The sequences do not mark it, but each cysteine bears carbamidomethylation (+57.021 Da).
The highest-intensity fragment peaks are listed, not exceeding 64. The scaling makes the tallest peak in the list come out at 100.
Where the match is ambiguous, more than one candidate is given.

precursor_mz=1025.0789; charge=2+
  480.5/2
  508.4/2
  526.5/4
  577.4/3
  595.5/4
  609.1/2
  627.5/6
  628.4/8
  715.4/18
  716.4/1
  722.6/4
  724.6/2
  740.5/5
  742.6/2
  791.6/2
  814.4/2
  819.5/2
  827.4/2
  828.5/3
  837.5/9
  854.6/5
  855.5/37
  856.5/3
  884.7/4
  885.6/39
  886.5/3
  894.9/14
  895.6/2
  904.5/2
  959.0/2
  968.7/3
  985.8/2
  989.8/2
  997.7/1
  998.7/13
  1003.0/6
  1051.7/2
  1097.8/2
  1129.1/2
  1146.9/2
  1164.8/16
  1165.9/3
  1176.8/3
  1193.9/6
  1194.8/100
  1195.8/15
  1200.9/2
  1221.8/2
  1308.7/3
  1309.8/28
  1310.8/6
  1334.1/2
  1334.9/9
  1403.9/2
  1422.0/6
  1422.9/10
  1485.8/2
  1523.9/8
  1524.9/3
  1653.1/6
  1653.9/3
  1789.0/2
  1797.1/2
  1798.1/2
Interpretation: IFK[Label:13C(6)15N(2)]ETIDPVIGLSPFQAR[Label:13C(6)15N(4)]
Probability: 99%
PTMs: a heavy SILAC label on K3 and a heavy SILAC label on R18 | Calculated mass: 2048.1425 Da | Error: +0.3 ppm | Share of listed intensity explained: 86% | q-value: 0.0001 | Protein: Succinate--CoA ligase [ADP-forming] subunit beta (sucC, A6QGE5) | Position in protein: 144-161 | Precursor neutral mass: 2048.143 Da
Annotation: 508.4 -> b4-H2O | 526.5 -> b4 | 627.5 -> b5 | 628.4 -> y5 | 715.4 -> y6 | 716.4 -> y6 iso1 | 722.6 -> b6-H2O | 740.5 -> b6 | 828.5 -> y7 | 837.5 -> b7-H2O | 855.5 -> b7 | 856.5 -> b7 iso1 | 885.6 -> y8 | 886.5 -> y8 iso1 | 894.9 -> y16²⁺ | 968.7 -> y17²⁺ | 998.7 -> y9 | 1051.7 -> b9 | 1164.8 -> b10 | 1165.9 -> b10 iso1 | 1176.8 -> y11-H2O | 1193.9 -> a11 | 1194.8 -> y11 | 1195.8 -> y11 iso1 | 1221.8 -> b11 | 1309.8 -> y12 | 1310.8 -> y12 iso1 | 1334.9 -> b12 | 1403.9 -> b13-H2O | 1422.0 -> b13 | 1422.9 -> y13 | 1523.9 -> y14 | 1524.9 -> y14 iso1 | 1653.1 -> y15 | 1653.9 -> y15 iso1

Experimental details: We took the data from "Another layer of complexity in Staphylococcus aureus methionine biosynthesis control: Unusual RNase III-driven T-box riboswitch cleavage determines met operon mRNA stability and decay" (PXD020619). Sample from Staphylococcus aureus subsp. aureus str. Newman. The protein sample was treated with trypsin for digestion. Which fragmentation method? CID. Fragment masses are of low resolution, good to about 0.5 m/z.